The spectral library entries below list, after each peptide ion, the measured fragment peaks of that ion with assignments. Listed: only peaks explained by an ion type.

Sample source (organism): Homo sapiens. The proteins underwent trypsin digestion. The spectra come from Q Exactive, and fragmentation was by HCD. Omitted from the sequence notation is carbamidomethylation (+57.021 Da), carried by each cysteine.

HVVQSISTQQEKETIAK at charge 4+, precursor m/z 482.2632
BEGIN PEAKS
101.071 = 20 "imm(Q)"
102.055 = 8 "imm(E)"
110.071 = 47 "imm(H)"
129.102 = 51 "y1-H2O"
130.086 = 21 "y1-NH3"
147.113 = 36 "y1"
161.092 = 8 "int. ST-CO"
171.076 = 12 "int. ST-H2O"
189.087 = 11 "int. ST"
200.139 = 5 "y2-H2O"
201.123 = 7 "y2-NH3"
209.139 = 33 "a2"
218.150 = 30 "y2"
230.113 = 6 "int. TQ"
232.634 = 9 "b4(2+)"
237.134 = 54 "b2"
240.097 = 6 "int. QE-H2O"
257.124 = 5 "int. QQ"
258.108 = 5 "int. QE"
267.145 = 25 "b5-H2O(2+)"
276.149 = 4 "b5(2+)"
318.192 = 24 "b3-H2O"
331.233 = 5 "y3"
336.203 = 32 "b3"
432.281 = 9 "y4"
445.203 = 3 "int. STQQ"
464.260 = 25 "b4"
523.297 = 5 "a5"
528.787 = 19 "y9-H2O(2+)"
529.282 = 21 "y9-NH3(2+)"
533.282 = 56 "b5-H2O"
537.793 = 11 "y9(2+)"
543.314 = 3 "y5-H2O"
551.292 = 56 "b5"
561.323 = 10 "y5"
579.311 = 3 "y10-H2O(2+)"
588.315 = 18 "y10(2+)"
622.826 = 13 "y11-H2O(2+)"
631.831 = 100 "y11(2+)"
688.374 = 5 "y12(2+)"
688.874 = 5 "y12(2+) isotope"
689.420 = 11 "y6"
731.889 = 7 "y13(2+)"
818.461 = 18 "y7"
928.508 = 4 "y8-H2O"
929.489 = 11 "y8-NH3"
946.519 = 19 "y8"
1057.549 = 5 "y9-NH3"
1074.576 = 7 "y9"
END PEAKS
Match probability: 0.99